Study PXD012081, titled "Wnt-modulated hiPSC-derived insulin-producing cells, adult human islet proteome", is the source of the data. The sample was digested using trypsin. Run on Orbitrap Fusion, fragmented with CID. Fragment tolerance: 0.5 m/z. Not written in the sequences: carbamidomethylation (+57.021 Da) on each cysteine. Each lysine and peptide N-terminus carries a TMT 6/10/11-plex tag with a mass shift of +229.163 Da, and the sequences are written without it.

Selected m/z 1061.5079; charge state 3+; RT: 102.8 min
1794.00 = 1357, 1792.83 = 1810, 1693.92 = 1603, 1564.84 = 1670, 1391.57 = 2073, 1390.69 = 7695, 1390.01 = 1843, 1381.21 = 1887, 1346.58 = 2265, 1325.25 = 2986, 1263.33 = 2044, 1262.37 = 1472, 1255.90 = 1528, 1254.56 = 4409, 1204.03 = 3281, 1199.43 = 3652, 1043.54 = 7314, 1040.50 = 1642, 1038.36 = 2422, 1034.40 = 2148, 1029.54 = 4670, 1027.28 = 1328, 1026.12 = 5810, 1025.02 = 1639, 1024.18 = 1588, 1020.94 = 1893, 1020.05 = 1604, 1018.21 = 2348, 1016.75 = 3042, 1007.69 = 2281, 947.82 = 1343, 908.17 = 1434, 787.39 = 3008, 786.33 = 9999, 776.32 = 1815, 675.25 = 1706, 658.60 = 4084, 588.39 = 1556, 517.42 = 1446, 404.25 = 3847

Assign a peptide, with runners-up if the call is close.
VTEVQPGDQYSMEVQDENQTSAITQR
Confidence in the match: high, 99%

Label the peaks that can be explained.
y3 404.25 | y4 517.42 | y5 588.39 | b4 658.60 | y6 675.25 | y7 776.32 | b5 786.33 | b5 13C 787.39 | b16++ or y9 1018.21 | b8-NH3 1038.36 | y21++ 1199.43 | b19++ 1204.03 | b20++ 1254.56 | y11 1262.37 | y22++ 1263.33 | b10 1346.58 | b23-H2O++ 1381.21 | b23++ 1390.01 | y12 1390.69 | y12 13C 1391.57 | b12 1564.84 | b13 1693.92 | b14 1792.83 | b14 13C 1794.00

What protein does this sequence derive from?
Protein TANC2 (TANC2, Q9HCD6), residues 102 to 127.